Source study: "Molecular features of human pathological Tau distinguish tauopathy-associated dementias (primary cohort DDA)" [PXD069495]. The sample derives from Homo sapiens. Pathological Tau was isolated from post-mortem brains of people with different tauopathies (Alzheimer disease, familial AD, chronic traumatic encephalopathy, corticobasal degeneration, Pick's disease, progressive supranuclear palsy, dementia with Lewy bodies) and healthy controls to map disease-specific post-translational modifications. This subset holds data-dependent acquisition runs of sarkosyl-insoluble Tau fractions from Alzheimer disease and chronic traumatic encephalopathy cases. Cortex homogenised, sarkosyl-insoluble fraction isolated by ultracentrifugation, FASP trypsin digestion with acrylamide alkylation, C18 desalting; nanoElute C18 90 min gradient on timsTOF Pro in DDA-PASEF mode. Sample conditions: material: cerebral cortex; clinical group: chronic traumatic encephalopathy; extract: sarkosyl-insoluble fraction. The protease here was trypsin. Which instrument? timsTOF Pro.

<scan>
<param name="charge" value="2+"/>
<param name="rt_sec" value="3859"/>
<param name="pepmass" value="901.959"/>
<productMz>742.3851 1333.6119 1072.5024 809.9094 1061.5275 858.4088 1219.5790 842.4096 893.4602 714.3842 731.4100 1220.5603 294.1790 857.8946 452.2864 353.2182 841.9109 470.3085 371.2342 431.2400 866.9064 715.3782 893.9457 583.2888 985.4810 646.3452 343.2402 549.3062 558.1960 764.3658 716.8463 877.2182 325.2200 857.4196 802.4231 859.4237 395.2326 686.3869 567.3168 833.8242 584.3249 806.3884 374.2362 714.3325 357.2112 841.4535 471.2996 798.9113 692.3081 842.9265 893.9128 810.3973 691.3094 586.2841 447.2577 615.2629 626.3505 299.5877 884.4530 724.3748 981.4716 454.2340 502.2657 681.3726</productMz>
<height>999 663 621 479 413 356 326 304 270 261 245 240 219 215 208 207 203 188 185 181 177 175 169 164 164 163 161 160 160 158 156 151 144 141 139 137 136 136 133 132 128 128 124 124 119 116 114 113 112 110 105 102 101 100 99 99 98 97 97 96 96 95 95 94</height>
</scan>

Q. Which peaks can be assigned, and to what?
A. 294.1790 = y2, 431.2400 = y3, 742.3851 = y6, 857.4196 = y7, 985.4810 = y8, 1072.5024 = y9, 1219.5790 = y10, 1333.6119 = y11, 716.8463 = y12^2+, 371.2342 = b4, 731.4100 = b7, 1061.5275 = b10, 724.3748 = y6-H2O, 353.2182 = b4-H2O, 452.2864 = b5-H2O, 567.3168 = b6-NH3, 714.3842 = b7-NH3, 893.4602 = p-NH3^2+, 357.2112 = int(GSIV)

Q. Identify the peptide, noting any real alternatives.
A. LGSIVNFSQDPDVHFK - 0.99

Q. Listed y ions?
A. y2, y3, y6, y7, y8, y9, y10, y11 and y12.